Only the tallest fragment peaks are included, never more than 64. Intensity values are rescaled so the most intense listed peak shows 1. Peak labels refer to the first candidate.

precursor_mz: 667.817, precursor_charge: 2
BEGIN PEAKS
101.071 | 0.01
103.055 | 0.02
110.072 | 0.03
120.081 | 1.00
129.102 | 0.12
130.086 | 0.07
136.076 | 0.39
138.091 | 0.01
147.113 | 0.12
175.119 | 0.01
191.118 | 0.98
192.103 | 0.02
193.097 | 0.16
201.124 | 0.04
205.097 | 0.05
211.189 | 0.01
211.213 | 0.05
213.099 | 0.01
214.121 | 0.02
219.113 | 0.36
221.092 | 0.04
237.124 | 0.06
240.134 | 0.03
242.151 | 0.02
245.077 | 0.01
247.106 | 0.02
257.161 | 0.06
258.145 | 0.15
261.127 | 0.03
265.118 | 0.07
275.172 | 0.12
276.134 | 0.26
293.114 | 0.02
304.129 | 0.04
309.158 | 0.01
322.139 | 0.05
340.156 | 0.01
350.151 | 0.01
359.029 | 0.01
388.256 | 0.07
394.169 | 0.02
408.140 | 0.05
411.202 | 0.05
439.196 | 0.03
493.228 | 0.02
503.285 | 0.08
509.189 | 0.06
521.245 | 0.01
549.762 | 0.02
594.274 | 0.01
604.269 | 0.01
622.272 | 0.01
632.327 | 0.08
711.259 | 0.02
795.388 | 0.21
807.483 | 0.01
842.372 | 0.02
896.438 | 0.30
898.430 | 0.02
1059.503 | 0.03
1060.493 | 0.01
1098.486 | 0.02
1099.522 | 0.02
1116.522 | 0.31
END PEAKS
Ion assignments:
147.113 y1 +K
275.172 y2 +Q
388.256 y3 +I
503.285 y4 +D
632.327 y5 +E
795.388 y6 +Y
896.438 y7 +T
1059.503 y8 +Y
1116.522 y9 +G
219.113 b2 +AF
276.134 b3 +G
439.196 b4 +Y
129.102 y1-H2O
130.086 y1-NH3
257.161 y2-H2O
258.145 y2-NH3
521.245 y8-H2O 2+
549.762 y9-H2O 2+
191.118 a2
411.202 a4
193.097 int GY-CO
205.097 int FG
221.092 int GY
237.124 int YT-CO
242.151 int IQ
245.077 int ED
247.106 int YT-H2O
265.118 int YT
293.114 int YE
304.129 int GYT-H2O
322.139 int GYT
408.140 int YED
509.189 int TYED
101.071 imm(Q)
120.081 imm(F)
136.076 imm(Y)
Leading candidate: AFGYTYEDIQK
Chance of being right: 99%
Mods: none
Chemical formula: C62H87N13O20
Theoretical neutral mass: 1333.6190 Da
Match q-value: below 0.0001
Source protein: Glutamate synthase [NADPH] large chain (gltA, P39812)
Protein positions: 467-477
Taxon: Bacillus subtilis

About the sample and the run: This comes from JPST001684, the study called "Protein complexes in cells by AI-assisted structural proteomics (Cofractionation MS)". Origin (species): Bacillus subtilis subsp. subtilis str. 168. Recorded for this sample: strain: 168. Enzyme: trypsin. MS instrument: Q Exactive.